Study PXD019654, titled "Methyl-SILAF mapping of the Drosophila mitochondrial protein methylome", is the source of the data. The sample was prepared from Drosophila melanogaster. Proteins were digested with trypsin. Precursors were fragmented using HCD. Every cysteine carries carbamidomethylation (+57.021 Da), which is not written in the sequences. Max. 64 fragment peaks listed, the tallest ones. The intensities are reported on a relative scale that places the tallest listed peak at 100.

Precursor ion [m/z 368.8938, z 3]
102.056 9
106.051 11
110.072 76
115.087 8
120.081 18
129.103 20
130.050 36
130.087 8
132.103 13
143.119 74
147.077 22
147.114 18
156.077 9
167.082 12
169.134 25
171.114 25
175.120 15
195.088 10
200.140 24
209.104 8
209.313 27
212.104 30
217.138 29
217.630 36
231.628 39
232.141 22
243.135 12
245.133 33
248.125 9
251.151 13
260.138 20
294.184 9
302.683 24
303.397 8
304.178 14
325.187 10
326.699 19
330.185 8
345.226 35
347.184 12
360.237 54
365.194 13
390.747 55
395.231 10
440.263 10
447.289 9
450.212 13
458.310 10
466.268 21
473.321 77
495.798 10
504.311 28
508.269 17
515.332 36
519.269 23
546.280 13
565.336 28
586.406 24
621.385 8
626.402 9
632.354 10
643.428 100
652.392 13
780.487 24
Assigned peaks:
110.072	Imm-H
129.103	y1-H2O
130.087	y1-NH3
143.119	int. GL-CO
147.114	y1
171.114	int. GL
195.088	int. HG
212.104	b2
231.628	b4++
251.151	int. LH
260.138	b5++
325.187	b3
360.237	y3
365.194	int. NLH
390.747	y7++
447.289	y8++
473.321	y4
495.798	y9-NH3++
504.311	y9++
519.269	b5
586.406	y5
626.402	y6-NH3
632.354	b6
643.428	y6
780.487	y7
Possible identities:
  PNLHGLIGRK	confident
Explained intensity: 53%
Cleavages seen: 8 of 9
Protein: Cytochrome c-2 (Cyt-c-p, P84029)
Species: Drosophila melanogaster
Observed mass: 1103.660 Da
Order not fixed by the main ion series: G8-R9